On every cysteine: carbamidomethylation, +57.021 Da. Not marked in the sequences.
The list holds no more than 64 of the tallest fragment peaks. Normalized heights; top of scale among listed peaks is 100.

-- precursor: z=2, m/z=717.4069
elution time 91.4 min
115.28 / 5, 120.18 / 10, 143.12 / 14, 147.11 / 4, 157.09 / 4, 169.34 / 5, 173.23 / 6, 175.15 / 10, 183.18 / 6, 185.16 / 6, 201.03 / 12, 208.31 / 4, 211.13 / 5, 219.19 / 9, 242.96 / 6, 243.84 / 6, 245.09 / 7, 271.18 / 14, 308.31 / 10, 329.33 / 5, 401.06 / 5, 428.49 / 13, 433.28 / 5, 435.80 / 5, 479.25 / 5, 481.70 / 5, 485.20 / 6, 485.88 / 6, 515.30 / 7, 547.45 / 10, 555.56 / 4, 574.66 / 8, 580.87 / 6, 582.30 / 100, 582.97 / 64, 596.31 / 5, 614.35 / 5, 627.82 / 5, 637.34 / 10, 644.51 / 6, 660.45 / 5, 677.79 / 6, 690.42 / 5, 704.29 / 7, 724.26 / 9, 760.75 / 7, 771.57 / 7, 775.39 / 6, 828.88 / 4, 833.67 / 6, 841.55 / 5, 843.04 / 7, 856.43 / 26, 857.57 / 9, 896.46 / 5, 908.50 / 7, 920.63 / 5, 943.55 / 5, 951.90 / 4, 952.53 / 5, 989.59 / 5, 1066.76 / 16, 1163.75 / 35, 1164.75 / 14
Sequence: AAQPPLPVLWWR
Match probability: 99%
Lower-ranked matches: n/a
Mods: none | Chemical formula: C71H104N18O14 | Monoisotopic mass: 1432.7979 Da | Precursor error: +0.9 ppm | Backbone bonds with an ion: 7 of 11 | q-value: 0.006
Fragment ions:
115.28 / 5 n/a, 120.18 / 10 n/a, 143.12 / 14 b2, 147.11 / 4 n/a, 157.09 / 4 y1-H2O, 169.34 / 5 n/a, 173.23 / 6 n/a, 175.15 / 10 y1, 183.18 / 6 n/a, 185.16 / 6 n/a, 201.03 / 12 n/a, 208.31 / 4 n/a, 211.13 / 5 n/a, 219.19 / 9 n/a, 242.96 / 6 n/a, 243.84 / 6 n/a, 245.09 / 7 n/a, 271.18 / 14 b3, 308.31 / 10 n/a, 329.33 / 5 n/a, 401.06 / 5 n/a, 428.49 / 13 n/a, 433.28 / 5 n/a, 435.80 / 5 n/a, 479.25 / 5 n/a, 481.70 / 5 n/a, 485.20 / 6 n/a, 485.88 / 6 n/a, 515.30 / 7 n/a, 547.45 / 10 y3, 555.56 / 4 n/a, 574.66 / 8 n/a, 580.87 / 6 n/a, 582.30 / 100 y9 2+, 582.97 / 64 n/a, 596.31 / 5 n/a, 614.35 / 5 n/a, 627.82 / 5 n/a, 637.34 / 10 n/a, 644.51 / 6 n/a, 660.45 / 5 y4, 677.79 / 6 n/a, 690.42 / 5 n/a, 704.29 / 7 n/a, 724.26 / 9 n/a, 760.75 / 7 n/a, 771.57 / 7 n/a, 775.39 / 6 n/a, 828.88 / 4 n/a, 833.67 / 6 n/a, 841.55 / 5 n/a, 843.04 / 7 n/a, 856.43 / 26 y6, 857.57 / 9 y6 isotope, 896.46 / 5 n/a, 908.50 / 7 n/a, 920.63 / 5 n/a, 943.55 / 5 n/a, 951.90 / 4 n/a, 952.53 / 5 y7-NH3, 989.59 / 5 n/a, 1066.76 / 16 y8, 1163.75 / 35 y9, 1164.75 / 14 y9 isotope

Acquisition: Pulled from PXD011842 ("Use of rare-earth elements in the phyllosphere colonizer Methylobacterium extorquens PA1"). Source organism: Methylorubrum extorquens PA1. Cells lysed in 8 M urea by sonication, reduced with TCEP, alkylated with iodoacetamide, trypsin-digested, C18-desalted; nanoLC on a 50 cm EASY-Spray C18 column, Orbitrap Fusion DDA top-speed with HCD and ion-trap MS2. The sample: strain: PA1; material: bacterial cells. Digest: trypsin. How were the spectra acquired? On Orbitrap Fusion, using HCD. Low-resolution MS/MS; allow 0.5 m/z on fragment masses.